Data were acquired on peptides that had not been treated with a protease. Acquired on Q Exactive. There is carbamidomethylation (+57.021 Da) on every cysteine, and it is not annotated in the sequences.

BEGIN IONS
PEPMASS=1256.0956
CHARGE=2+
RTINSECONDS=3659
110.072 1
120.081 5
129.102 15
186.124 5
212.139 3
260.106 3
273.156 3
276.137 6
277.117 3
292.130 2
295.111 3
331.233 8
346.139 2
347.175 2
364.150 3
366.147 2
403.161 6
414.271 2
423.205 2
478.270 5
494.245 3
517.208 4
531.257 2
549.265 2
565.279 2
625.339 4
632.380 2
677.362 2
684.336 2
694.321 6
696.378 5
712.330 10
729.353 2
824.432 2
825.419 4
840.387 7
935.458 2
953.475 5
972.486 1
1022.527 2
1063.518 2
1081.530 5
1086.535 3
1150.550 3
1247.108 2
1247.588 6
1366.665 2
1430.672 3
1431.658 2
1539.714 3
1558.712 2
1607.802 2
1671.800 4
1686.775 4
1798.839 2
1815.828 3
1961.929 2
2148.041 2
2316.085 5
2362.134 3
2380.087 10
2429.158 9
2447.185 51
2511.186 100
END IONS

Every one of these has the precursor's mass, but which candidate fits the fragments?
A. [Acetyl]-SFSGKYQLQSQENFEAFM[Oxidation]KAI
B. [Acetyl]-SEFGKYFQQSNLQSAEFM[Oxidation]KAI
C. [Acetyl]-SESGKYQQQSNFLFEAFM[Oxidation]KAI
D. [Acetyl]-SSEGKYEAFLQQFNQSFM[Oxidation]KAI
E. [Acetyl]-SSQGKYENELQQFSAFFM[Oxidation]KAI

Selected: A, [Acetyl]-SFSGKYQLQSQENFEAFM[Oxidation]KAI. Matched fragment ions of the b and y series: 22 for A, 6 for B, 10 for C, 4 for D and 4 for E.

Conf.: very strong
Interpreted peaks:
2511.186: parent
2380.087: b20
712.330: b6
331.233: y3
840.387: b7
1247.588: parent-NH3++
403.161: b4-H2O
694.321: b6-H2O
2316.085: b20-CH4SO
120.081: immonium F
696.378: y6
953.475: b8
1081.530: b9
478.270: y4
1671.800: y14
625.339: y5
825.419: y7
1686.775: b14
1430.672: y12
1086.535: y9
1815.828: b15
364.150: b3
273.156: internal SGK
277.117: b2
1539.714: b13
494.245: internal AFM[Oxidation]K
1150.550: b10-H2O
346.139: b3-H2O
1607.802: y14-CH4SO
423.205: internal FM[Oxidation]K
2148.041: y18
1366.665: y12-CH4SO
549.265: b5
1558.712: y13
1247.108: parent-H2O++
414.271: y4-CH4SO
366.147: internal AFM[Oxidation]
347.175: internal M[Oxidation]KA
1022.527: y9-CH4SO
632.380: y6-CH4SO
1063.518: b9-H2O
292.130: internal FSG
935.458: b8-H2O
531.257: b5-H2O
684.336: a6
972.486: y8